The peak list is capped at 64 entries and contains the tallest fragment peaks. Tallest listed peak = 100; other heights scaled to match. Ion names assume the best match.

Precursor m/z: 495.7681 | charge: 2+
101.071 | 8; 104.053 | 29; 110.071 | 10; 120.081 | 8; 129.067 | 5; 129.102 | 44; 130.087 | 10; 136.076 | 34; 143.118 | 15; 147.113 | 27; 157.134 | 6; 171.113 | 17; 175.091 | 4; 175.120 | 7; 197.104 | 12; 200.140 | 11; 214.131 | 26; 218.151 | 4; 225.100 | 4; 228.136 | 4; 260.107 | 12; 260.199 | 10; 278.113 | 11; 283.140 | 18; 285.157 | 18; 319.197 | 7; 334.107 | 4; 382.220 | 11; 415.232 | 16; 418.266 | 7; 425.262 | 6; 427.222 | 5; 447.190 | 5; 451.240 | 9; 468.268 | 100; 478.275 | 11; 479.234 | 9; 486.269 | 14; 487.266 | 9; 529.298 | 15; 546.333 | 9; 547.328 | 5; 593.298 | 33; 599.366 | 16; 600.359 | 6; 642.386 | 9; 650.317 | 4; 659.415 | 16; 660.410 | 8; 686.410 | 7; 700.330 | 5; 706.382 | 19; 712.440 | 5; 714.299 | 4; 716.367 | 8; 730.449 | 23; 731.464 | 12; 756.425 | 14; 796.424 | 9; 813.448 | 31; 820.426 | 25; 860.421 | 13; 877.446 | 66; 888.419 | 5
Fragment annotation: 147.113 y1 | 260.199 y2 | 478.275 y4 | 593.298 y5 | 706.382 y6 | 820.426 y7 | 877.446 y8 | 171.113 b2 | 285.157 b3 | 129.102 y1-H2O | 130.087 y1-NH3 | 529.298 y5-CH4SO | 642.386 y6-CH4SO | 756.425 y7-CH4SO | 813.448 y8-CH4SO | 860.421 y8-NH3 | 143.118 a2 | 334.107 int DM(ox)A | 447.190 int LDM(ox)A | 104.053 Imm-M
Best hit: LGNLDM(ox)AIK
Confidence: firm
Precursor error: +0.1 ppm
Explained intensity: 44%
Protein: Protein translocase subunit SecY (secY, Q6LXD0)
Species: Methanococcus maripaludis
Observed mass: 989.522 Da
Residues whose order the peaks leave open: M6-A7

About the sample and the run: Species listed for the study: Nitratidesulfovibrio vulgaris str. Hildenborough and Methanococcus maripaludis S2. Conditions of this sample: treatment: monoculture; material: whole cells; medium: CCMA medium, anaerobic, 37 °C; time: stationary phase. Digestion of the proteins employed trypsin. Which instrument and fragmentation? Orbitrap Exploris 480 and HCD.